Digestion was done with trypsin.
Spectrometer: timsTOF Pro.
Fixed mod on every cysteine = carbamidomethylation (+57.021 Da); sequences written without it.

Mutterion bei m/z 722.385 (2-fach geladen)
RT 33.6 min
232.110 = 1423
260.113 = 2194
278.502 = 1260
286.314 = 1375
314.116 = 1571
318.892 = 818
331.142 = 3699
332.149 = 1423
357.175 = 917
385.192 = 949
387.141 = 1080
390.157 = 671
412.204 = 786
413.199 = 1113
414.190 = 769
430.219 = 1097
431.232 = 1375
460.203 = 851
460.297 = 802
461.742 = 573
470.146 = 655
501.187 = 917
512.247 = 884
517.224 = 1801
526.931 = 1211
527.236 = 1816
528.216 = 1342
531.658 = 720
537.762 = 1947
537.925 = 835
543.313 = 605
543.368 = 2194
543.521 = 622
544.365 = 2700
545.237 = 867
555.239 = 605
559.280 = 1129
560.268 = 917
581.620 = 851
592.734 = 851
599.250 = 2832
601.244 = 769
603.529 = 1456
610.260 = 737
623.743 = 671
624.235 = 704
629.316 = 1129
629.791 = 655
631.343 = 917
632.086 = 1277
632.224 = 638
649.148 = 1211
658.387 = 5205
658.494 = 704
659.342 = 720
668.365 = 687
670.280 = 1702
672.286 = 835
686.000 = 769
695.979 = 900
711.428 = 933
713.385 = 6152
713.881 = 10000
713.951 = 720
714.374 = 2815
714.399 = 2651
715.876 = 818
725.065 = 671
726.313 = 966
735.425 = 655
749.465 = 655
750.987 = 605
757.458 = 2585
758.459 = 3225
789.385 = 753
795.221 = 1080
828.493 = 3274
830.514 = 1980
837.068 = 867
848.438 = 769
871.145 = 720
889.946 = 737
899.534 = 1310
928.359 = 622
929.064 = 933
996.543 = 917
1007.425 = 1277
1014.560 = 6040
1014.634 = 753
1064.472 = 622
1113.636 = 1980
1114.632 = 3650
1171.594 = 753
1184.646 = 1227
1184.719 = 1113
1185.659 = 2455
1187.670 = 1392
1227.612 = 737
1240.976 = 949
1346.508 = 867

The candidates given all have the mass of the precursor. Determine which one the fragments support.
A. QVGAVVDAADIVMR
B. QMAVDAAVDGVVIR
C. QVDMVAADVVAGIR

The answer is B.

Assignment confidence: high
Fragment assignments:
- 232.110: a2+
- 314.116: b3-NH3+
- 331.142: b3+
- 357.175: int AVDA
- 412.204: b4-H2O+
- 430.219: b4+
- 527.236: b5-H2O+
- 528.216: b5-NH3+
- 543.368: y5+
- 545.237: b5+
- 599.250: b6-NH3+
- 658.387: y6+
- 670.280: b7-NH3+
- 713.385: p-H2O++
- 713.881: p-NH3++
- 757.458: y7+
- 828.493: y8+
- 899.534: y9+
- 996.543: y10-H2O+
- 1014.560: y10+
- 1113.636: y11+
- 1184.646: y12+